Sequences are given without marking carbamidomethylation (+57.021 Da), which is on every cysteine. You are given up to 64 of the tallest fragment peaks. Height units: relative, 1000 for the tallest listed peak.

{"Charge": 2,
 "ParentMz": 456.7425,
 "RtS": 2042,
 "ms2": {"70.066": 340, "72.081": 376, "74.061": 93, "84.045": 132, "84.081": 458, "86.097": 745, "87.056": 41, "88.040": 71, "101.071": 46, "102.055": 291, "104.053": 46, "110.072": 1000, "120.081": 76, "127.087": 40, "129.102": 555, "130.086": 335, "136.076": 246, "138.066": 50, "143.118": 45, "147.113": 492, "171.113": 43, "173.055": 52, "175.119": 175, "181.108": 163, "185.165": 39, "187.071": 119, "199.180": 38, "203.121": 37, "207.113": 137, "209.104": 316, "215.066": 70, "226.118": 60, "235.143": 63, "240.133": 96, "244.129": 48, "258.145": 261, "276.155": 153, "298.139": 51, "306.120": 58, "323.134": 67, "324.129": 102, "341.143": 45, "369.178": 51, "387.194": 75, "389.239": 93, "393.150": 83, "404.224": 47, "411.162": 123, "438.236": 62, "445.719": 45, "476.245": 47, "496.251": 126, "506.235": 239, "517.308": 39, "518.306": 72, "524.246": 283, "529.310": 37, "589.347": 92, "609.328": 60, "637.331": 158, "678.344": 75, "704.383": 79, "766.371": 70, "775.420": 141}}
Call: HADSILEK
Match confidence: 99%
Could also be: nothing close
PTMs: none | Formula: C39H65N11O14 | Calculated monoisotopic mass: 911.4712 Da | Mass error: -0.9 ppm | Share of listed intensity explained: 68% | Cleavages seen: 7 of 7 | Protein match: Inositol 1,4,5-trisphosphate-gated calcium channel ITPR1 (Itpr1, P11881) | Position in protein: 1469-1476 | Species: Mus musculus | Neutral mass: 911.470 Da | Stretches of unproven order: none
Interpreted peaks: 110.072 immonium H; 86.097 immonium L/I; 129.102 y1-H2O; 147.113 y1; 84.081 immonium K-NH3; 130.086 y1-NH3; 209.104 b2; 102.055 immonium E; 524.246 b5; 258.145 y2-H2O; 506.235 b5-H2O; 181.108 a2; 637.331 b6; 276.155 y2; 775.420 y7; 84.045 immonium E-H2O; 496.251 a5; 411.162 b4; 187.071 internal AD; 324.129 b3; 389.239 y3; 393.150 b4-H2O; 704.383 y6; 88.040 immonium D; 766.371 b7; 306.120 b3-H2O

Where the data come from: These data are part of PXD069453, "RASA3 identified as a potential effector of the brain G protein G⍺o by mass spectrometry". Source species: Mus musculus. Experimental condition: material: whole brain lysate immunoprecipitate; treatment: control IgG IP; extract: gel plug in-gel tryptic digest. The digest was prepared with trypsin. Instrument used: Q Exactive Plus. Fragmentation used: HCD.